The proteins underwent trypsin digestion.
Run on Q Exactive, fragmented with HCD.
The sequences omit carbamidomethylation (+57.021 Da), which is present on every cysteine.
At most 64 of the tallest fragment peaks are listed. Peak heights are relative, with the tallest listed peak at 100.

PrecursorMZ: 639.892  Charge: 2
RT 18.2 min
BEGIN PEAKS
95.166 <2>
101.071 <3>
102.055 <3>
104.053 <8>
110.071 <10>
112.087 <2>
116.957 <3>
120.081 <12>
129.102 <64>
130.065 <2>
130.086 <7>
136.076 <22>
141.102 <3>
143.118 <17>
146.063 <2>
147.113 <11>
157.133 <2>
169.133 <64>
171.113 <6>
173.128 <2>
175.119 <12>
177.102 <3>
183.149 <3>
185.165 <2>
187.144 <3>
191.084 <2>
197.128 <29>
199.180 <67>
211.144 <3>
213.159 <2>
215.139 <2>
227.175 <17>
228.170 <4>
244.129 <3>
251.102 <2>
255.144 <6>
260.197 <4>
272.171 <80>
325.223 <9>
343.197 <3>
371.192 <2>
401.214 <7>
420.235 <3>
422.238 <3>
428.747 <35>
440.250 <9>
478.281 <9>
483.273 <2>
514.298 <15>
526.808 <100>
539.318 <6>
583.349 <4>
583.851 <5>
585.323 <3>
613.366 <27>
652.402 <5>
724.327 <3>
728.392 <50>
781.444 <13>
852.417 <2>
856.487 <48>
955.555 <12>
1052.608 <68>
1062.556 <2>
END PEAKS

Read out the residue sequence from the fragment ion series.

The precursor ion (m/z 639.892, charge 2+) has a neutral mass of 1277.769 Da.

Take water plus a proton (19.018) as the start and read the y series from the C-terminus:
y1 175.119: +156.101 = R
y2 272.171: +97.052 = P
y3 401.214: +129.043 = E
y4 514.298: +113.084 = L/I
y5 613.366: +99.068 = V
y6 728.392: +115.026 = D
y7 856.487: +128.095 = K
y8 955.555: +99.068 = V
y9 1052.608: +97.053 = P
MH+ minus the last y ion: 226.17 = perhaps L/I + L/I

These singly charged ions give only part of the sequence: [gap 226.17]PVKDVLEPR. Leu and Ile weigh the same, so both are written L.

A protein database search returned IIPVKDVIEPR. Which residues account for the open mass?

226.17: II, 226.168 by calculation
The whole peptide comes to 1277.771 Da, against 1277.769 measured.

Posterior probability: 99%
Fragment matches: 102.06 imm. E, 112.09 imm. R-NH3, 169.13 internal PV-CO, 175.12 y1, 183.15 internal IP-CO, 185.17 internal VI-CO, 197.13 internal PV, 199.18 a2, 211.14 internal IP, 213.16 internal VI, 227.18 b2, 228.17 internal VK, 244.13 internal KD, 255.14 y2-NH3, 272.17 y2, 325.22 internal PVK, 343.20 internal VKD, 401.21 y3, 420.24 y7-NH3^2, 428.75 y7^2, 440.25 internal PVKD, 478.28 y8^2, 514.30 y4, 526.81 y9^2, 539.32 internal PVKDV, 583.35 y10^2, 583.85 y10^2 isotope, 613.37 y5, 652.40 internal PVKDVI, 728.39 y6, 856.49 y7, 955.56 y8, 1052.61 y9